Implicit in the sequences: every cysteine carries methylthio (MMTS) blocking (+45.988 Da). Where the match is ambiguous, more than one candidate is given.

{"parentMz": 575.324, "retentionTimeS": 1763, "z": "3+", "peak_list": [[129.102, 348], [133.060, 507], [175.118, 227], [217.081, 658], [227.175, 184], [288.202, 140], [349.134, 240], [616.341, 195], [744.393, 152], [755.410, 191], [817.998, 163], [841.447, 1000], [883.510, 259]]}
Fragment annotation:
175.12,y1
616.34,y5
744.39,y6
755.41,b6
841.45,y7
883.51,b7
Match: RLNKNEKPQDQVVR, 90%
Calculated monoisotopic mass: 1722.9489 Da | Intensity explained: 47% | Bonds covered: 5 of 13 | Source protein: Protein TMA108 (TMA108, P40462) | Location: 838-851 | Species: Saccharomyces cerevisiae | Order not fixed by the main ion series: R1-E6, D10-V13

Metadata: The sample was sourced from Saccharomyces cerevisiae. Sample conditions: material: whole cell lysate, affinity pulldown eluate; medium: YPD; time: mid-exponential phase. Protease for the digest: trypsin. Which instrument? Q Exactive.